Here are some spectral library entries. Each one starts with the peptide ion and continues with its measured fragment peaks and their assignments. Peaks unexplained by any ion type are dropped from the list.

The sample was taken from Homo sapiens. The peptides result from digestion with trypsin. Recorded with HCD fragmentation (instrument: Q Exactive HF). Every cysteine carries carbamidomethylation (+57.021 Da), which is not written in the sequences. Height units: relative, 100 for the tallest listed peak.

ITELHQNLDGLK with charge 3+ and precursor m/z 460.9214
(110.072, 100) [imm H],
(147.113, 89) [y1+],
(462.749, 71) [y8++],
(317.218, 67) [y3+],
(231.098, 59) [internal TE],
(130.087, 58) [y1-NH3+],
(129.103, 57) [y1-H2O+],
(143.118, 44) [internal GL-CO],
(187.144, 37) [a2+],
(787.432, 37) [y7+],
(203.103, 31) [internal TE-CO],
(924.491, 31) [y8+],
(659.373, 29) [y6+],
(634.337, 28) [y11++],
(770.406, 26) [y7-NH3+],
(171.113, 24) [internal GL],
(215.139, 23) [b2+],
(251.150, 22) [internal LH],
(432.244, 17) [y4+],
(266.125, 16) [internal HQ],
(519.291, 16) [y9++],
(574.806, 16) [y10-H2O++]
Confidence in the match: 99%